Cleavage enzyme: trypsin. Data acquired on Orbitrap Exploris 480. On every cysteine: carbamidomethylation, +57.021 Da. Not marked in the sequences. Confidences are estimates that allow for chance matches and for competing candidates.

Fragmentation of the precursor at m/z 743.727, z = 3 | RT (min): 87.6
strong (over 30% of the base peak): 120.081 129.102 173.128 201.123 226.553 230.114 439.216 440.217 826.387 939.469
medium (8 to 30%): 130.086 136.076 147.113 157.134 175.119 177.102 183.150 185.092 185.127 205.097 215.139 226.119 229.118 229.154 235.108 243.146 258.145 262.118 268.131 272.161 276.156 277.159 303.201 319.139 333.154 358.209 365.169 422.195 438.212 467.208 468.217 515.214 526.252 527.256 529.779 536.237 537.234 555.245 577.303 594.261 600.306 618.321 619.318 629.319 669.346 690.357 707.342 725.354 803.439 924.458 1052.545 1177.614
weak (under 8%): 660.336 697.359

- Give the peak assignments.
  230.114 -> y2 +PN | 358.209 -> y3 +K | 619.318 -> y5 +FN | 690.357 -> y6 +A | 803.439 -> y7 +L | 1177.614 -> y11 | 185.127 -> b2 +LA | 826.387 -> b8 | 939.469 -> b9 +L | 1052.545 -> b10 +L | 577.303 -> b11^2+ +T | 529.779 -> y10-H2O^2+ | 669.346 -> b13-H2O^2+ | 157.134 -> a2 | 333.154 -> internal-AFN | 120.081 -> imm F

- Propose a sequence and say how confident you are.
  LAHGFADNLLTTTALAFNKPN, confident, 99%

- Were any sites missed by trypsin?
  It has none.

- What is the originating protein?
  Coenzyme A biosynthesis bifunctional protein CoaBC (coaBC, H9UDH5), residues 92 to 112.

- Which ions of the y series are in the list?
  y2, y3, y5, y6, y7 and y11.